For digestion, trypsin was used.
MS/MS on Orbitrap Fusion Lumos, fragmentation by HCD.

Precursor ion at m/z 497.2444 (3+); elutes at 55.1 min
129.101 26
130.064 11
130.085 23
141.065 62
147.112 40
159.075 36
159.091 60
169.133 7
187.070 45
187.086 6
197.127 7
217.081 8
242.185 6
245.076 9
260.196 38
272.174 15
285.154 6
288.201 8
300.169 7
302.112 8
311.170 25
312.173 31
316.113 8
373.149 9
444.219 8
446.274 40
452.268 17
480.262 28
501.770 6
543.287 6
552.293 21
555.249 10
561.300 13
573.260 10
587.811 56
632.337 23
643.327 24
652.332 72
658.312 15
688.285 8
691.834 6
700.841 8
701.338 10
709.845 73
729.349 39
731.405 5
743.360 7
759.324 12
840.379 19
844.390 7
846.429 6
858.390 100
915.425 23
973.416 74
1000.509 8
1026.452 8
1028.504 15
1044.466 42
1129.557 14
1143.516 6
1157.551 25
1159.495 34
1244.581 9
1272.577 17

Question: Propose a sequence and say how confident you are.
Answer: ADEATRDVADWLK (99%)

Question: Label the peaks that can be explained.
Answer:
mz,ion
129.101,y1-H2O+
130.085,y1-NH3+
147.112,y1+
159.075,a2+
159.091,imm(W)
187.070,b2+
217.081,internal DE-CO
242.185,y2-H2O+
245.076,internal DE
260.196,y2+
272.174,internal WL-CO
300.169,internal WL
302.112,internal DW
316.113,b3+
373.149,internal ADW
444.219,internal ATRD
446.274,y3+
501.770,y8++
543.287,y4-H2O+
552.293,y9++
561.300,y4+
587.811,y10++
632.337,y5+
643.327,y11-H2O++
652.332,y11++
700.841,y12-H2O++
701.338,y12-NH3++
709.845,y12++
731.405,y6+
759.324,b7+
840.379,b8-H2O+
846.429,y7+
858.390,b8+
1026.452,b10-H2O+

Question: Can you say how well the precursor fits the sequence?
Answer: The error is -6.4 ppm, given a calculated m/z of 497.2476.

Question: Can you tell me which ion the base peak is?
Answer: m/z 858.390 is b8+: the first 8 residues (ADEATRDV), charge 1+.

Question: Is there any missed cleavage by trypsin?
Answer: 1 in total, after R6.